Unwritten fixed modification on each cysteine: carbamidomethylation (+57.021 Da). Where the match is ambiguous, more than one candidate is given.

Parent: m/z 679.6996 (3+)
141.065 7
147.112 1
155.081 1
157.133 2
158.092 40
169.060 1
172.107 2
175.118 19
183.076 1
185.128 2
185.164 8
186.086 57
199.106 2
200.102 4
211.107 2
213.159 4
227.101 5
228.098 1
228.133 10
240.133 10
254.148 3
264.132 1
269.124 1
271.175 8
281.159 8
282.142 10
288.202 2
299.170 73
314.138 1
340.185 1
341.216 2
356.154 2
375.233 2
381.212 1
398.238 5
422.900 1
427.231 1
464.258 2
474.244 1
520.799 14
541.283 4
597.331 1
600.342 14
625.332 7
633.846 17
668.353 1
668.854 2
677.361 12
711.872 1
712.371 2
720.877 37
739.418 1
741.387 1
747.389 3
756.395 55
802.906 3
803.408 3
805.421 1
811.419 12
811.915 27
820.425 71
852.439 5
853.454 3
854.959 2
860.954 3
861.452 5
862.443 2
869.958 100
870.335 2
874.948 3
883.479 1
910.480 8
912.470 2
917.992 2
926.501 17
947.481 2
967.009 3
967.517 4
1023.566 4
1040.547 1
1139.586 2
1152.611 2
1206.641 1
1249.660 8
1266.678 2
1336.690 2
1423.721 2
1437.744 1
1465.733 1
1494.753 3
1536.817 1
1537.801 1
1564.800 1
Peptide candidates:
1. NAIVQASSPELGNRPQSIR, 0.99
PTMs: none
Formula: C85H145N29O29
Monoisotopic mass: 2036.0763 Da
Precursor error: +0.3 ppm
Explained intensity: 90%
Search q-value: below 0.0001
From protein: ATP-dependent zinc metalloprotease FtsH (ftsH, A0A6B9XNC3)
Position in protein: 74-92
Protein's organism: Phaeodactylum tricornutum
Order not shown by the fragments: N1-A2, P9-E10, G12-R14, P15-Q16
Peak assignments:
y16^2+	869.96
b3	299.17
y15^2+	820.43
b2	186.09
y14^2+	756.40
a2	158.09
y13^2+	720.88
y15-NH3^2+	811.92
y1	175.12
y17^2+	926.50
y11^2+	633.85
y9^2+	520.80
y5	600.34
y15-H2O^2+	811.42
y12^2+	677.36
internal VQ	228.13
b3-NH3	282.14
y11-NH3	1249.66
y8-NH3	910.48
b3-H2O	281.16
a3	271.18
internal IV-CO	185.16
y11-NH3^2+	625.33
y16-NH3^2+	861.45
b4	398.24
internal PE	227.10
y9-NH3	1023.57
internal IV	213.16
internal QA	200.10
y16-H2O^2+	860.95
y7-NH3	853.45
y14-H2O^2+	747.39
y14-NH3	1494.75
y13-NH3^2+	712.37
y13-NH3	1423.72
y12-NH3	1336.69
y8^2+	464.26
internal AI	185.13
y17-NH3^2+	917.99
internal IVQ	341.22
internal QA-CO	172.11
internal AI-CO	157.13
internal PE-CO	199.11
y10-NH3	1152.61
y11	1266.68
y12-NH3^2+	668.85
y3	375.23
y2	288.20
y13-H2O^2+	711.87
y6-NH3	739.42
y12-H2O^2+	668.35
y7-NH3^2+	427.23
b14	1437.74
internal PEL	340.19
b2-NH3	169.06
b6	597.33
b4-NH3	381.21

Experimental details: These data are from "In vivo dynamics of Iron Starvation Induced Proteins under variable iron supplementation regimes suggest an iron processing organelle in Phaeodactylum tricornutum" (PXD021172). Sample: Phaeodactylum tricornutum. Experimental condition: material: cells. Digested with trypsin. The instrument in this experiment was Q Exactive Plus.